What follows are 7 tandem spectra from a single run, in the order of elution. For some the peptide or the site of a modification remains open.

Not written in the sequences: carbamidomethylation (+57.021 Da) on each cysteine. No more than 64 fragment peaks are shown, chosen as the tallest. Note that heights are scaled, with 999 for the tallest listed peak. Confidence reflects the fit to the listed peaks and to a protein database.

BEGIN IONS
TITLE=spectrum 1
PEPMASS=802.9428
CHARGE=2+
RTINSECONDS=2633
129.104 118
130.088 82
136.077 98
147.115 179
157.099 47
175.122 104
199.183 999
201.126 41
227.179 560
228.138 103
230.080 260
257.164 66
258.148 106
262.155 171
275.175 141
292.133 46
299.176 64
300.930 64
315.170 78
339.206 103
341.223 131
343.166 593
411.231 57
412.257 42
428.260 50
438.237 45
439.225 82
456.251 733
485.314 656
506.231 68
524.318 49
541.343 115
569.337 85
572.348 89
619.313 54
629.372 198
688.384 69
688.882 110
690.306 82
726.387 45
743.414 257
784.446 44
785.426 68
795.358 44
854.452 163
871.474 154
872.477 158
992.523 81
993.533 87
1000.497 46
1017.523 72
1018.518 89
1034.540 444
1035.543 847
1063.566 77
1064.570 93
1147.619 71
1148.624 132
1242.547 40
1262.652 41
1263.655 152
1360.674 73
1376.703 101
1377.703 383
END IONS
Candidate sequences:
1) IINDIYQNGSPLQK isolated at M+2	99%
Calculated monoisotopic mass: 1601.8413 Da
Matched intensity: 82%
From protein: Ribonucleoside-diphosphate reductase subunit beta (nrdF, A0A2R7ZUB4)
Position in protein: 138-151
Assignments:
- 129.104: y1-H2O
- 130.088: y1-NH3
- 136.077: immonium Y
- 147.115: y1
- 199.183: a2
- 227.179: b2
- 228.138: int(IN)
- 230.080: int(ND)
- 257.164: y2-H2O
- 258.148: y2-NH3
- 275.175: y2
- 292.133: int(YQ)
- 339.206: int(PLQ)
- 341.223: b3
- 343.166: int(IND)
- 438.237: b4-H2O
- 439.225: b4-NH3
- 456.251: b4
- 485.314: y4
- 506.231: int(NDIY)
- 541.343: a5
- 569.337: b5
- 572.348: y5
- 629.372: y6
- 726.387: y7-NH3
- 743.414: y7
- 854.452: y8-NH3
- 871.474: y8
- 872.477: y8 isotope
- 1034.540: y9
- 1035.543: y9 isotope
- 1147.619: y10
- 1148.624: y10 isotope
- 1262.652: y11
- 1263.655: y11 isotope
- 1376.703: y12
- 1377.703: y12 isotope

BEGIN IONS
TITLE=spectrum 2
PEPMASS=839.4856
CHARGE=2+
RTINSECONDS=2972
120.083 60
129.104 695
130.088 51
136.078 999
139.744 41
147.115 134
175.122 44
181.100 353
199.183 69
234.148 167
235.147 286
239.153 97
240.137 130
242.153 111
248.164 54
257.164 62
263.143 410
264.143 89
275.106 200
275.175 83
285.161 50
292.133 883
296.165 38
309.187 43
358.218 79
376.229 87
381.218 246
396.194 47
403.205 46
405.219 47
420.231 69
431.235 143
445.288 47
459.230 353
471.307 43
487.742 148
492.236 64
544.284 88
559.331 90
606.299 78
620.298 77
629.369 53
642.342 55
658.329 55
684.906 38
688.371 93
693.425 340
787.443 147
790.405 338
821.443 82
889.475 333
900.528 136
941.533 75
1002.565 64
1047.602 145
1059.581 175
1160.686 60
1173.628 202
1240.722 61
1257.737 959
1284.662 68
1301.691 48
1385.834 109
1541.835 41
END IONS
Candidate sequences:
1) YQKPLFIVENGLGAK isolated at M+1	99%
Calculated monoisotopic mass: 1675.9297 Da
Matched intensity: 55%
Assignments:
- 120.083: immonium F
- 129.104: y1-H2O
- 130.088: y1-NH3
- 136.078: immonium Y
- 147.115: y1
- 242.153: int(LGA)
- 257.164: y3-H2O
- 275.106: b2-NH3
- 275.175: y3
- 285.161: int(NGL)
- 292.133: b2
- 358.218: int(PLF)
- 403.205: b3-NH3
- 420.231: b3
- 445.288: y5
- 471.307: int(PLFI)
- 559.331: y6
- 629.369: y12++
- 684.906: y13-NH3++
- 688.371: y7
- 693.425: y13++
- 787.443: y8
- 900.528: y9
- 1047.602: y10
- 1160.686: y11
- 1240.722: y12-NH3
- 1257.737: y12
- 1385.834: y13

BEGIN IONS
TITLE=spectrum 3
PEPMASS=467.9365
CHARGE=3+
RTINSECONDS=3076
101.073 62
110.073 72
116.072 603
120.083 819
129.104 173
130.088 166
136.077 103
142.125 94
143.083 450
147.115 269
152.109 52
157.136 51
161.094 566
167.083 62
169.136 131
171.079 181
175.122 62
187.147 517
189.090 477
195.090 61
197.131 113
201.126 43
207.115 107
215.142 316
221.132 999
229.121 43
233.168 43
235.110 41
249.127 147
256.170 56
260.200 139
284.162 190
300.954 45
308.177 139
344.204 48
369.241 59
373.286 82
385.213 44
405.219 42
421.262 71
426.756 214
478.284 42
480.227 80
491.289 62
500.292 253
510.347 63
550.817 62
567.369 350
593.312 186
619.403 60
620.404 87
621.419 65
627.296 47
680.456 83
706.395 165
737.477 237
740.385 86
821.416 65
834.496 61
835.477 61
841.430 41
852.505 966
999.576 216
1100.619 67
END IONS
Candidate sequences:
1) STLTFN(deam)GIGHIIK	99%
Calculated monoisotopic mass: 1400.7664 Da
Matched intensity: 72%
Assignments:
- 110.073: immonium H
- 120.083: immonium F
- 129.104: y1-H2O
- 130.088: y1-NH3
- 147.115: y1
- 161.094: a2
- 171.079: b2-H2O
- 187.147: y3++
- 189.090: b2
- 195.090: int(GH)
- 197.131: int(TL-H2O)
- 215.142: int(TL)
- 221.132: int(TF-CO)
- 249.127: int(TF)
- 260.200: y2
- 284.162: b3-H2O
- 308.177: int(IGH)
- 369.241: y7++
- 373.286: y3
- 385.213: b4-H2O
- 421.262: int(IGHI)
- 426.756: y8++
- 500.292: y9++
- 510.347: y4
- 550.817: y10++
- 567.369: y5
- 680.456: y6
- 737.477: y7
- 835.477: y8-NH3
- 852.505: y8
- 999.576: y9
- 1100.619: y10

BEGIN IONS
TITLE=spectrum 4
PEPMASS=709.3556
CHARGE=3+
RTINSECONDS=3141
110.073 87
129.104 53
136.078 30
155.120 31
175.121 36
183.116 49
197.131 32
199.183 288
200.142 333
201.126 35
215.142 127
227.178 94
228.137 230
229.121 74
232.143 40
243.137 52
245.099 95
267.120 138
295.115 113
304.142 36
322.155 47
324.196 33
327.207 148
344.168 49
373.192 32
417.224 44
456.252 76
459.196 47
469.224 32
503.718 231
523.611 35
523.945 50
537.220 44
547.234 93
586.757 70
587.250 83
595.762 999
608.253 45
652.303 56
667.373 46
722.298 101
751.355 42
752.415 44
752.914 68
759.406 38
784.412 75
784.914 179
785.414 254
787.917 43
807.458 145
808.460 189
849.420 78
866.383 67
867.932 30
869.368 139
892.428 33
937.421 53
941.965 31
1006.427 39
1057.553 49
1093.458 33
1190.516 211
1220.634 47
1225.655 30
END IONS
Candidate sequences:
1) EIVM(ox)ETIKDLADSSEEATK isolated at M+1	90%
Calculated monoisotopic mass: 2124.0144 Da
Matched intensity: 8%
From protein: Glucose-6-phosphate 1-dehydrogenase (zwf, A0A2R8A1H6)
Position in protein: 57-75
Assignments:
- 129.104: y1-H2O
- 215.142: a2
- 243.137: b2
- 324.196: b3-H2O
- 751.355: y7
- 866.383: y8
- 892.428: y16++
- 937.421: y9
- 941.965: y17++

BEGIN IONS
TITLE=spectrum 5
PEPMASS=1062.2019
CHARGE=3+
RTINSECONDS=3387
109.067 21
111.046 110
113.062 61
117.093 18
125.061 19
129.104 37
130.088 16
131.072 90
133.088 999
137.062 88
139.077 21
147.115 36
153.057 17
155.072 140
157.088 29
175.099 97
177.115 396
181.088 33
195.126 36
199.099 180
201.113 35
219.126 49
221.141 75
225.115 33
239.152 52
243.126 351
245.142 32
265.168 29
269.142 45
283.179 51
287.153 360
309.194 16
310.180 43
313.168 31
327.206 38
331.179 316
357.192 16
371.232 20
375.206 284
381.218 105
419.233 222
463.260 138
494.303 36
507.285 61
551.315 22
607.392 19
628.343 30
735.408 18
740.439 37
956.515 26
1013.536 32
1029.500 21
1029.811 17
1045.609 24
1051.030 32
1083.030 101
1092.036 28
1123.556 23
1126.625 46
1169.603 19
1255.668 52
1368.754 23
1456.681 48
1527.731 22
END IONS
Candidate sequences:
1) IIRDEISEGIELTGEAGDDSTQDMLIAYK isolated at M+2	90%
Calculated monoisotopic mass: 3181.5337 Da
Matched intensity: 12%
Assignments:
- 129.104: y1-H2O
- 130.088: y1-NH3
- 147.115: y1
- 310.180: y2
- 381.218: y3
- 494.303: y4
- 607.392: y5
- 628.343: b11++
- 735.408: b13++
- 740.439: b6
- 956.515: b8
- 1013.536: b9
- 1126.625: b10
- 1169.603: y10
- 1255.668: b11
- 1368.754: b12
- 1456.681: y13
- 1527.731: y14

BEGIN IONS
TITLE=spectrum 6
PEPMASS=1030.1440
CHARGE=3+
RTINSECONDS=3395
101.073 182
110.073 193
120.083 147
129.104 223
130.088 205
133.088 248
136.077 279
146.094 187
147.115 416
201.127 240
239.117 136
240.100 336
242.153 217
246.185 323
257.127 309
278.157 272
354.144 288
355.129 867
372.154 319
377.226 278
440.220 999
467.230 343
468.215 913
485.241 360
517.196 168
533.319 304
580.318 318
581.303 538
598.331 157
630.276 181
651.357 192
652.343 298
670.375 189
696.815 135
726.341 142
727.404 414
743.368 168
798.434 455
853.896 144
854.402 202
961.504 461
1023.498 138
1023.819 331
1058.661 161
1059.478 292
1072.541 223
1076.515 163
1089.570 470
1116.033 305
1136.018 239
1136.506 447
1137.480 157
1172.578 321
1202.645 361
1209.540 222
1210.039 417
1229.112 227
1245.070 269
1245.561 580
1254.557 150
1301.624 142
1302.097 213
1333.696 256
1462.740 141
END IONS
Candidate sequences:
1) QQDIIAFGDEDN(deam)DYEMIQYAGHGVVMK isolated at M+1	90%
Calculated monoisotopic mass: 3086.3638 Da
Matched intensity: 69%
Assignments:
- 101.073: a1
- 110.073: immonium H
- 120.083: immonium F
- 129.104: y1-H2O
- 130.088: y1-NH3
- 136.077: immonium Y
- 147.115: y1
- 239.117: b2-H2O
- 240.100: b2-NH3
- 242.153: int(IQ)
- 257.127: b2
- 278.157: y2
- 354.144: b3-H2O
- 355.129: b3-NH3
- 372.154: b3
- 377.226: y3
- 467.230: b4-H2O
- 468.215: b4-NH3
- 485.241: b4
- 533.319: y5
- 580.318: b5-H2O
- 581.303: b5-NH3
- 598.331: b5
- 651.357: b6-H2O
- 652.343: b6-NH3
- 670.375: y6
- 727.404: y7
- 798.434: y8
- 961.504: y9
- 1023.819: p-H2O+++
- 1072.541: y10-NH3
- 1089.570: y10
- 1136.506: y20++
- 1202.645: y11
- 1210.039: y21++
- 1245.561: y22++
- 1302.097: y23++
- 1333.696: y12
- 1462.740: y13

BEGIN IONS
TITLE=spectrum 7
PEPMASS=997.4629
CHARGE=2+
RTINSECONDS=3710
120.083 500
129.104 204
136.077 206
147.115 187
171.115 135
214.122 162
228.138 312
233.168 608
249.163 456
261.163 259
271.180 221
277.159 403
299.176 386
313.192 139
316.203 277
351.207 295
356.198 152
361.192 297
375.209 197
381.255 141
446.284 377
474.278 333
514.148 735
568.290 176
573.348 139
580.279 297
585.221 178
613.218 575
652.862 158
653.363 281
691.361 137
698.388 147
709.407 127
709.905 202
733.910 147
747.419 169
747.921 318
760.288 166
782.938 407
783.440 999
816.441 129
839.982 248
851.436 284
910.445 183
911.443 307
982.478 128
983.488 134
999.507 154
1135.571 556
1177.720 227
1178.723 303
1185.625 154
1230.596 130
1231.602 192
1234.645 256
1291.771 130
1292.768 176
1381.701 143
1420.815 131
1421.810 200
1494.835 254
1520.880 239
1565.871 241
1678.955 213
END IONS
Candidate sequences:
1) EN(-nh3)GDDVFVHFSAIGGDGFK	35%
2) something unlisted	65%
Assignments:
- 120.083: immonium F
- 129.104: y1-H2O
- 147.115: y1
- 228.138: int(IGG)
- 277.159: y2-NH3
- 299.176: int(AIGG)
- 351.207: y3
- 514.148: b5
- 568.290: y11++
- 580.279: y6
- 585.221: a6
- 613.218: b6
- 691.361: y13++
- 760.288: b7
- 851.436: y9
- 1135.571: y11
- 1234.645: y12
- 1381.701: y13

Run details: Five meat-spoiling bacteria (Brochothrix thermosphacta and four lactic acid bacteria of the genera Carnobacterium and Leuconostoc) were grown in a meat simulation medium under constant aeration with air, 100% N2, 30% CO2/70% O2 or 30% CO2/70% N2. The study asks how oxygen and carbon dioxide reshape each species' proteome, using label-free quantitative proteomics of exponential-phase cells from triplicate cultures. The sample: material: bacterial cells; medium: meat simulation medium; time: exponential growth phase. Protease for the digest: trypsin. For these measurements the instrument was Q Exactive HF-X and fragmentation was done by HCD.